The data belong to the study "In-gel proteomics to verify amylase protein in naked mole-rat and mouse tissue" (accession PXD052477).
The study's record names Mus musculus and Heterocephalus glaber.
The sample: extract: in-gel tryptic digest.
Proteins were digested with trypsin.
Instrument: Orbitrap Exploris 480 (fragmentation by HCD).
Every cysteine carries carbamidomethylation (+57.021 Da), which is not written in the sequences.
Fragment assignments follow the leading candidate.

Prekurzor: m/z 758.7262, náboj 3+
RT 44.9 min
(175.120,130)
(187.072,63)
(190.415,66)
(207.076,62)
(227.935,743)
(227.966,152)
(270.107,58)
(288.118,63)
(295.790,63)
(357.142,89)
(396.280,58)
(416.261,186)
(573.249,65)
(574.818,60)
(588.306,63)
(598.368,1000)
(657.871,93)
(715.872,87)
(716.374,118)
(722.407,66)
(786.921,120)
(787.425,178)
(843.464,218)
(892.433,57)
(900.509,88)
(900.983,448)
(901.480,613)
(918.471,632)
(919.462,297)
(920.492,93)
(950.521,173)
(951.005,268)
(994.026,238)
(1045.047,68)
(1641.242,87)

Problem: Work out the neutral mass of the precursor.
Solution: A neutral mass of 2273.157 Da follows from (m/z − 1.00728) × 3.

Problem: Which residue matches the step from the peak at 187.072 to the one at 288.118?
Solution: gap=101.046; residue=threonine (T); residue mass=101.048

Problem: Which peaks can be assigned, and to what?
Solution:
y1 175.120
y4 416.261
y6 588.306
y13^2 657.871
y14^2 722.407
y15^2 786.921
y16^2 843.464
y17^2 900.983
y18^2 950.521
y19^2 994.026
b2 187.072
b3 288.118
b3-H2O 270.107
b4-H2O 357.142
y15^2 iso1 787.425
y17^2 iso1 901.480

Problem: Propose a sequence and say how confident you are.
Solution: ADTSVDLEETGRVLSIGDGIAR (0.99)

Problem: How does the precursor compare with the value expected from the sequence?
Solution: Theoretical m/z 758.7239; mass error +3.0 ppm.

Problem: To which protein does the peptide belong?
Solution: ATP synthase F(1) complex subunit alpha, mitochondrial (Atp5f1a, Q03265, Mus musculus), residues 62 to 83 (other genes whose proteins hold it: 1).

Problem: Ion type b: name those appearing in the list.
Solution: b2 and b3.

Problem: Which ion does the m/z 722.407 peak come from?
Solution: Peak m/z 722.407 -> y14^2: the last 14 residues (ETGRVLSIGDGIAR), charge 2+.